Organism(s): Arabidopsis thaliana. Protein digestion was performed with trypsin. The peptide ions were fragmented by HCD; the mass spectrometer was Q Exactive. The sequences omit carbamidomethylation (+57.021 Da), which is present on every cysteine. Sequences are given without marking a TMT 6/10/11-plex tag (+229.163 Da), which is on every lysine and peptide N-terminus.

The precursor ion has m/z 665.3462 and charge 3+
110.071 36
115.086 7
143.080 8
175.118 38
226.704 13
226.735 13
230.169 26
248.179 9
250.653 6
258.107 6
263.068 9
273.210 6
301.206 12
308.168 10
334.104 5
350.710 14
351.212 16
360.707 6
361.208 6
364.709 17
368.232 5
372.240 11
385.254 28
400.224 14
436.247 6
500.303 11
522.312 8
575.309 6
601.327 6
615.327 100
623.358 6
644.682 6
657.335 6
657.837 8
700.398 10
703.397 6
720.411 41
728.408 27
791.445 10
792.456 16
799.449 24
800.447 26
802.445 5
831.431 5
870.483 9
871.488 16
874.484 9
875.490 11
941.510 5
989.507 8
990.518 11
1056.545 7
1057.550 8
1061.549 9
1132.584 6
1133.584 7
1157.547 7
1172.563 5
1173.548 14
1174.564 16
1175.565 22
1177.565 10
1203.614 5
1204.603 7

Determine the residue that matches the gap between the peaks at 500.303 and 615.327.
The residue matching the gap of 115.024 is aspartate (D), residue mass 115.027.

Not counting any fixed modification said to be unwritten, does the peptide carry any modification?
Yes, the peptide has oxidation on M10.

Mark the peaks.
imm H = 110.071, int. AA-CO = 115.086, int. AA = 143.080, y1 = 175.118, whole tag = 230.169, int. AAD = 258.107, int. DM(ox) = 263.068, a1 = 273.210, b1 = 301.206, int. ADM(ox) = 334.104, y6++ = 360.707, b2 = 372.240, y3 = 385.254, b3 = 500.303, y4 = 522.312, b4 = 615.327, y5 = 623.358, y6 = 720.411, b5 = 728.408, y7 = 791.445, b6 = 799.449, b7 = 870.483, y8-CH4SO = 874.484, y8-CH4SO iso1 = 875.490, y9-CH4SO = 989.507, b9 = 1056.545, b9 iso1 = 1057.550, y11-H2O = 1177.565

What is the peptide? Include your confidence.
AAQDIAAADM(ox)APTHPIR
Assignment confidence: near certain

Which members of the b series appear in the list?
b1, b2, b3, b4, b5, b6, b7 and b9.

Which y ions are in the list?
y1, y3, y4, y5, y6 and y7.

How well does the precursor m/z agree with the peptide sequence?
The calculated m/z comes out at 665.3491, for an error of -4.3 ppm.